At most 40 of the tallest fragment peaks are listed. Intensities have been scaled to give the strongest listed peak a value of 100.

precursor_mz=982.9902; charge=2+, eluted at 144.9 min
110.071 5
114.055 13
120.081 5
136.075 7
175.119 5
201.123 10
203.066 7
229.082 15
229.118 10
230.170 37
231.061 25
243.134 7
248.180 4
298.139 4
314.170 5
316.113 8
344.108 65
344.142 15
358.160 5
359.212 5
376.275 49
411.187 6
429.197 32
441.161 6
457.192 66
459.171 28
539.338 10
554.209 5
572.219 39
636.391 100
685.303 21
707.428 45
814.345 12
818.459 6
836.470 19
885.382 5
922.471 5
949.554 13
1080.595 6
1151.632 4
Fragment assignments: 376.275 is y_1; 539.338 is y_2; 636.391 is y_3; 707.428 is y_4; 836.470 is y_5; 949.554 is y_6; 1080.595 is y_7; 1151.632 is y_8; 114.055 is b_1; 229.082 is b_2; 344.108 is b_3; 457.192 is b_4; 572.219 is b_5; 685.303 is b_6; 814.345 is b_7; 885.382 is b_8; 818.459 is y_5-H2O; 554.209 is b_5-H2O; 316.113 is a_3; 429.197 is a_4; 201.123 is internal-DI-CO; 203.066 is internal-DD-CO; 229.118 is internal-DI; 231.061 is internal-DD; 243.134 is internal-IE; 298.139 is internal-EAP; 314.170 is internal-IEA; 344.142 is internal-DDI; 358.160 is internal-DIE; 459.171 is internal-DDID; 136.075 is imm. Y; 230.170 is cleaved tag
Candidate sequences:
  [Acetyl]-ADDIDIEAMLEAPYK[TMT6plex] 0.99
PTMs: acetylation on the N-terminus and a TMT 6/10/11-plex tag on K15 | Intensity explained: 95% | Bond coverage: 14 of 14 | Observed mass: 1963.966 Da

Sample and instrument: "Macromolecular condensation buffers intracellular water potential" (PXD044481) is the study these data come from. Origin (species): Mus musculus. Experimental condition: material: primary lung fibroblasts; tmt channels: control, hypoosmotic, hyperosmotic, low temperature, high temperature (duplicates) mixed in one run. Protease: trypsin. Instrument and fragmentation method: Q Exactive, HCD.